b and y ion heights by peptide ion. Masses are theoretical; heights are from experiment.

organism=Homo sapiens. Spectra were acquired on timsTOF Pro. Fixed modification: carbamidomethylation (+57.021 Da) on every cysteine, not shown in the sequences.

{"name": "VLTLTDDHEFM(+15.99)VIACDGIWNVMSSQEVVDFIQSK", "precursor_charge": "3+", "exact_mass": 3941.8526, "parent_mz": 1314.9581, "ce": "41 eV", "mass_to_charge": [362.203,475.287,737.383,836.451,881.413,935.520,1064.562,1117.019,1279.653,1601.788], "intensity": [93,58,63,82,88,10,80,100,69,63], "ion": ["y3","y4","y6","y7","b15++","y8","y9","b19++","y11","b14"]}

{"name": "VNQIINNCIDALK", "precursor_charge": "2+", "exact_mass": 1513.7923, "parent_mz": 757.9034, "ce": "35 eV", "mass_to_charge": [331.234,342.177,446.261,455.261,568.345,719.376,796.431,833.419,947.461,1060.546,1173.630], "intensity": [67,61,38,58,47,49,24,14,100,37,69], "ion": ["y3","b3","y4","b4","b5","y6","b7","y7","y8","y9","y10"]}

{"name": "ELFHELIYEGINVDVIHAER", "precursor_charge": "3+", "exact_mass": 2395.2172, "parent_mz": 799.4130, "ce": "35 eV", "mass_to_charge": [304.162,375.199,420.222,469.756,512.258,526.778,527.261,583.320,587.793,611.831,616.303,625.342,656.304,672.845,724.410,757.884,769.388,779.401,814.426,836.914,839.437,870.968,882.472,886.449,935.489,938.505,1004.018,1045.535,1052.548,1174.578,1231.599,1458.726], "intensity": [30,40,97,36,47,75,52,62,45,100,69,44,42,55,45,68,47,57,98,44,41,48,32,45,40,15,30,23,48,47,23,29], "ion": ["y2","y3","y7++","y8++","y4","y9++","b4","y10++","b9++","y11++","b10++","y5","b5","b11++","y6","y13++","b6","b13++","y14++","b14++","y7","y15++","b7","b15++","y16++","y8","y17++","b8","y9","b9","b10","b12"]}

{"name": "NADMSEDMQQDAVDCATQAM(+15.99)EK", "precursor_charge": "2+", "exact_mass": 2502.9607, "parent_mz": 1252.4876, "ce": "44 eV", "mass_to_charge": [423.191,494.228,519.187,622.286,723.334,763.256,894.297,954.402,1022.355,1069.429,1168.497], "intensity": [100,34,54,45,42,30,35,36,44,73,46], "ion": ["y3","y4","b5","y5","y6","b7","b8","y8","b9","y9","y10"]}

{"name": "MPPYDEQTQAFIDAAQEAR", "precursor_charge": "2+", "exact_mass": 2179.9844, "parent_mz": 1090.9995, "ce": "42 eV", "mass_to_charge": [326.153,375.199,489.217,503.257,574.294,604.244,645.331,733.286,760.358,861.345,873.442,962.392,1020.511,1090.451,1091.548,1161.488,1219.607,1308.557,1320.654,1421.641,1448.713,1536.667], "intensity": [26,48,31,100,56,77,62,45,58,41,62,32,21,31,78,22,20,18,10,5,15,23], "ion": ["b3","y3","b4","y4","y5","b5","y6","b6","y7","b7","y8","b8","y9","b9","y10","b10","y11","b11","y12","b12","y13","b13"]}

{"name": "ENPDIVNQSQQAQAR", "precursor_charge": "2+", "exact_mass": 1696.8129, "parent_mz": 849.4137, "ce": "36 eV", "mass_to_charge": [341.146,374.215,445.252,569.257,573.310,668.325,701.369,782.368,788.401,910.427,916.460,1030.502,1129.571,1242.655,1324.613,1357.682], "intensity": [82,92,69,100,64,83,19,43,79,45,63,91,96,7,20,30], "ion": ["b3","y3","y4","b5","y5","b6","y6","b7","y7","b8","y8","y9","y10","y11","b12","y12"]}

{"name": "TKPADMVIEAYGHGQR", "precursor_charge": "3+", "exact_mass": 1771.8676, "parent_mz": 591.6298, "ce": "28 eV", "mass_to_charge": [230.150,327.203,359.175,360.199,394.694,497.258,513.267,554.279,630.811,644.307,688.325,717.343,723.843,743.376,772.370,788.380,917.422,1030.506,1056.539,1129.575], "intensity": [47,52,69,46,69,48,60,13,48,56,45,66,66,35,59,38,27,11,5,100], "ion": ["b2","b3","y6++","y3","y7++","y4","b5","y5","y11++","b6","y12++","y6","y13++","b7","y14++","y7","y8","y9","b10","y10"]}